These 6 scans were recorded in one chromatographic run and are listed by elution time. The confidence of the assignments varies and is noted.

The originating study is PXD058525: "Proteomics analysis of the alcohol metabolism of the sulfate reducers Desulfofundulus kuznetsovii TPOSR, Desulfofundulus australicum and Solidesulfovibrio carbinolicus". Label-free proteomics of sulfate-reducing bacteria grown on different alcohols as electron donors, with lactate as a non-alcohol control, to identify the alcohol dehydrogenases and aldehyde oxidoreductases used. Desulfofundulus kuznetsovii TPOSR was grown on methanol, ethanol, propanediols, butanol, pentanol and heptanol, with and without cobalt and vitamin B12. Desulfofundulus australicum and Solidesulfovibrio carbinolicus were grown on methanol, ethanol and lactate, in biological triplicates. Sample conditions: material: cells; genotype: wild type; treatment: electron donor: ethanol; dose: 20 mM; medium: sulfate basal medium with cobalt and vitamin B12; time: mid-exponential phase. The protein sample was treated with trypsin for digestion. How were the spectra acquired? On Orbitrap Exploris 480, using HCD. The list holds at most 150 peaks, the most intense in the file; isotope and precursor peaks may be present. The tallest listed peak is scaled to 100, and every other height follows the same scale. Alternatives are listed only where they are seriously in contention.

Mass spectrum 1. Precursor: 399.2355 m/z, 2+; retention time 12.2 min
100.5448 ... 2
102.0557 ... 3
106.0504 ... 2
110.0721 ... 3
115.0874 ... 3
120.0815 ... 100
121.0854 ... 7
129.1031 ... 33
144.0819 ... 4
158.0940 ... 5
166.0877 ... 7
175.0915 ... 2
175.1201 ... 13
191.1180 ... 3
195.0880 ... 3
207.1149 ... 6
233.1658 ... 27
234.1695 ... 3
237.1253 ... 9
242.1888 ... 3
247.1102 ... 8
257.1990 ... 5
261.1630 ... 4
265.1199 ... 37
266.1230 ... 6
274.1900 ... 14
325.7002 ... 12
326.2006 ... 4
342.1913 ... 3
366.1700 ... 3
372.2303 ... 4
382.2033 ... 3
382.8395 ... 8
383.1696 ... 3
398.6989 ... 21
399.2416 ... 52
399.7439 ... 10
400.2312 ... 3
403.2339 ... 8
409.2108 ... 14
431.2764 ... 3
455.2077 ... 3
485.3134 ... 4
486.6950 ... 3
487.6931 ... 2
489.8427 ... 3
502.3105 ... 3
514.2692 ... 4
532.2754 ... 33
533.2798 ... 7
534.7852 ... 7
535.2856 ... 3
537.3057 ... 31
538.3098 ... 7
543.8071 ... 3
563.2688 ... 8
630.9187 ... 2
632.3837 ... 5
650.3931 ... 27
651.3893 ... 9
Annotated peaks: -
Putative IDs: no peptide assigned

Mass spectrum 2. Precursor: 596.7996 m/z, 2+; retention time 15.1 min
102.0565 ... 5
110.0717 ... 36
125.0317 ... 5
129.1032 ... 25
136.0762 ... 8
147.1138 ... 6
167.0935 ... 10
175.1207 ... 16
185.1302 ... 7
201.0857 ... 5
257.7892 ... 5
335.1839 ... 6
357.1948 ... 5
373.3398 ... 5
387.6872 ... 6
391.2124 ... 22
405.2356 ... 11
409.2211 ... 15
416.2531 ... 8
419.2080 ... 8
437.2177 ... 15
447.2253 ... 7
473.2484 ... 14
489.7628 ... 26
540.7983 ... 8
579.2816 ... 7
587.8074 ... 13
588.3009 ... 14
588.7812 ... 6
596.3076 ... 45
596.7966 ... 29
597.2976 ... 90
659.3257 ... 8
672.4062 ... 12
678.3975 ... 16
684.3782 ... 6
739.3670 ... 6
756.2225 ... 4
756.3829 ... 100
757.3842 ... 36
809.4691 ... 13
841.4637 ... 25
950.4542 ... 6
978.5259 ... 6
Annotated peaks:
102.06 a1
110.07 Imm-H
175.12 y1
409.22 a4
419.21 b4-18
437.22 b4
447.23 y7^2
473.25 y4
596.80 parent^2
659.33 y5
739.37 y6-17
756.38 y6
757.38 y6 iso1
950.45 y8
Putative IDs:
1) ELGHPWPNSR: very strong
Molecular formula: C53H77N17O15 | Precursor mass error: +5.1 ppm | Backbone bonds with an ion: 6 of 9 | From protein: Transcription-repair-coupling factor (mfd, A0A4P6HK71)

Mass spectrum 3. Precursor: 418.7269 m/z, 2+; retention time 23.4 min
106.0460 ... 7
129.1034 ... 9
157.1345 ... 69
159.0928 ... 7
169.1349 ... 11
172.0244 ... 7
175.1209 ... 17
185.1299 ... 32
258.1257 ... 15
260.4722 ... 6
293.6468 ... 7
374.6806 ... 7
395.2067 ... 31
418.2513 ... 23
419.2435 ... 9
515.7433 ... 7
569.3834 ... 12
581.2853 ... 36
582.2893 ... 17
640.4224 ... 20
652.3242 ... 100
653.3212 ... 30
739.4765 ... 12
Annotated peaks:
157.13 a2
159.09 Imm-W
175.12 y1
185.13 b2
258.13 int. AW
395.21 y3
581.29 y4
582.29 y4 iso1
652.32 y5
Putative IDs:
1) ALAWYGR: moderate

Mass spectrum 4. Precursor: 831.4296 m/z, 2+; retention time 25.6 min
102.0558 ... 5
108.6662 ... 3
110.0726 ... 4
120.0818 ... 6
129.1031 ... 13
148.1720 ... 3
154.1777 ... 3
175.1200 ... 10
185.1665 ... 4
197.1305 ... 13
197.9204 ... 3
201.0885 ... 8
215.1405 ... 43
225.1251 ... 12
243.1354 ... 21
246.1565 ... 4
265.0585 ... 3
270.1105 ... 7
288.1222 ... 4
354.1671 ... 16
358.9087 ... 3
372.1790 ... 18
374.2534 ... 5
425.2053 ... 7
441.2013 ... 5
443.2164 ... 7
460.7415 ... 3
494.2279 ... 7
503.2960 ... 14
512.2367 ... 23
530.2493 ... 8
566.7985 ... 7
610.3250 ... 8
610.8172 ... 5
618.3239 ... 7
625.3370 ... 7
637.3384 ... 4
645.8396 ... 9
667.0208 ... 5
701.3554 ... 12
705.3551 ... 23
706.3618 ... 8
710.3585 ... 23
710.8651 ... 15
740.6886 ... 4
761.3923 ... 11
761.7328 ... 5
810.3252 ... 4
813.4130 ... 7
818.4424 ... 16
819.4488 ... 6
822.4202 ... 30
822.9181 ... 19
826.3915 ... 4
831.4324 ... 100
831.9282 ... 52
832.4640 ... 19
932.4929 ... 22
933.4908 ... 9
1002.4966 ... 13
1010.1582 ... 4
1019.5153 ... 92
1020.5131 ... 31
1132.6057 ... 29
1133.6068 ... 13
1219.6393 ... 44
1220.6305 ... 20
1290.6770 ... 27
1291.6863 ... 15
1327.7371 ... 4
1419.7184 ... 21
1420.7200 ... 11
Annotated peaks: -
Putative IDs: no confident match

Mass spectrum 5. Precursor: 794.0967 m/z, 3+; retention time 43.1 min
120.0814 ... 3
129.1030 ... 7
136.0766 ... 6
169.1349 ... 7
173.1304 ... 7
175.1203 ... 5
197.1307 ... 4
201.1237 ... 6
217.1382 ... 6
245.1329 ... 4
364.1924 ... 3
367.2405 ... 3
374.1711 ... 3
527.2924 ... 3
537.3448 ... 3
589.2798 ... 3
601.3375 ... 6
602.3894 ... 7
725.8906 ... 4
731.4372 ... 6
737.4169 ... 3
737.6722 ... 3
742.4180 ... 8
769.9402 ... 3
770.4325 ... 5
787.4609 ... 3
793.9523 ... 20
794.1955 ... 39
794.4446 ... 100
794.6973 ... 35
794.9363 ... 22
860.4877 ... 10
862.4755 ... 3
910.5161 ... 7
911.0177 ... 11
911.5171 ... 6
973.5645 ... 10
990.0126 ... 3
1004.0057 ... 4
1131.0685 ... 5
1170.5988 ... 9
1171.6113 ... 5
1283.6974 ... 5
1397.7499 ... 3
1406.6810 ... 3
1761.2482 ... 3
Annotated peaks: -
Putative IDs: none found

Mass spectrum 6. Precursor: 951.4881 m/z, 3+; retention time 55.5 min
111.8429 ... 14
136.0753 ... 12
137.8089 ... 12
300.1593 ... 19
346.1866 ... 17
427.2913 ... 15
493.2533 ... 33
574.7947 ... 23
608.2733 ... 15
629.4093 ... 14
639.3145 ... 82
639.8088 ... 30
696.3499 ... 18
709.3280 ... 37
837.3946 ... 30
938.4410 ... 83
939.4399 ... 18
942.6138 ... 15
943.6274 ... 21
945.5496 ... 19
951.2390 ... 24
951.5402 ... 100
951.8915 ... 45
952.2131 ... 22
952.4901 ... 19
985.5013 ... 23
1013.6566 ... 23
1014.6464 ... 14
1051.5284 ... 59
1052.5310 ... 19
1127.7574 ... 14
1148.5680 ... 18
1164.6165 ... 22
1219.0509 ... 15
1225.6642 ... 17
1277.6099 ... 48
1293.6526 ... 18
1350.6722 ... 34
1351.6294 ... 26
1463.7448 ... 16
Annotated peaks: -
Putative IDs: unassigned